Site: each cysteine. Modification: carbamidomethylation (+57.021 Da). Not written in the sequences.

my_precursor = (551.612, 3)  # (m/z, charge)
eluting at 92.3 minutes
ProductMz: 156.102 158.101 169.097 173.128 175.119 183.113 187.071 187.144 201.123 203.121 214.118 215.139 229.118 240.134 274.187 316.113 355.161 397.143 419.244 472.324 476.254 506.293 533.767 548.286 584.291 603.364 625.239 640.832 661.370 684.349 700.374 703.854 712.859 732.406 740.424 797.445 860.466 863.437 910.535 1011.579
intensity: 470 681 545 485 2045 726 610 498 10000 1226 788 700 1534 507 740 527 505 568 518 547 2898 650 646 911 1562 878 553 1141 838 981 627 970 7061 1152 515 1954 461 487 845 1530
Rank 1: DLGSLTDAYSEVARR (99%)
Modified residues: none; Formula: C69H113N21O26; Share of listed intensity explained: 63%; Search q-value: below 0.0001; Protein: Phosphoribosylaminoimidazole-succinocarboxamide synthase (purC, Q5LS81); Protein positions: 221-235; Observed mass: 1651.814 Da
Marked peaks: y1+ at 175.119; internal DA at 187.071; internal LT-CO at 187.144; a2+ at 201.123; internal LT at 215.139; b2+ at 229.118; b4-H2O+ at 355.161; y8++ at 476.254; y9++ at 533.767; y10++ at 584.291; y11++ at 640.832; y12++ at 684.349; y6-NH3+ at 700.374; y13-H2O++ at 703.854; y13++ at 712.859; y7-NH3+ at 863.437
Probably co-isolated: VNGEEITLGHMIIAR (3+, m/z 551.63): b2+ at 214.118; y4+ at 472.324; y5+ at 603.364; y6+ at 740.424; y7+ at 797.445; y9+ at 1011.579

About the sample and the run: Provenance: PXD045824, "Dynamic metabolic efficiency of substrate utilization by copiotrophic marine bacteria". The study's record names Alteromonas macleodii and Ruegeria pomeroyi DSS-3. Proteolysis: trypsin. Data were collected on Orbitrap Fusion.